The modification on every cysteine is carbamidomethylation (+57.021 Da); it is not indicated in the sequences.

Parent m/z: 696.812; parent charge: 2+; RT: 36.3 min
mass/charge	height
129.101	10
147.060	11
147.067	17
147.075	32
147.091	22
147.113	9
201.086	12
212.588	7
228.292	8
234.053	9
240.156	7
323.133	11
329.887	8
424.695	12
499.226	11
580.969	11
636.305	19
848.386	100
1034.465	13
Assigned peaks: 636.305 = y5, 848.386 = y7, 424.695 = y7^2+, 1034.465 = y8, 201.086 = b2
Call: EAASWPDGQEFR 90%
Chemical formula: C61H85N17O21; Matched intensity: 47%; Backbone bonds with an ion: 4 of 11; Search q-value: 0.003; Stretches of unproven order: E1-A2, A3-S4, P6-D7, G8-R12

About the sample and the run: The sample analysed here came from Mycolicibacterium smegmatis. Experimental condition: material: cells; genotype: CarD-FLAG; treatment: anhydrotetracycline induction; dose: 1 ng/mL anhydrotetracycline; time: stationary phase (24 h); medium: Middlebrook 7H9 with 0.2% glycerol and 0.05% Tween 80; extract: anti-FLAG immunoprecipitation eluate. The peptides come from proteins digested with trypsin. Tandem mass spectra were obtained on Orbitrap Fusion Lumos by means of HCD fragmentation.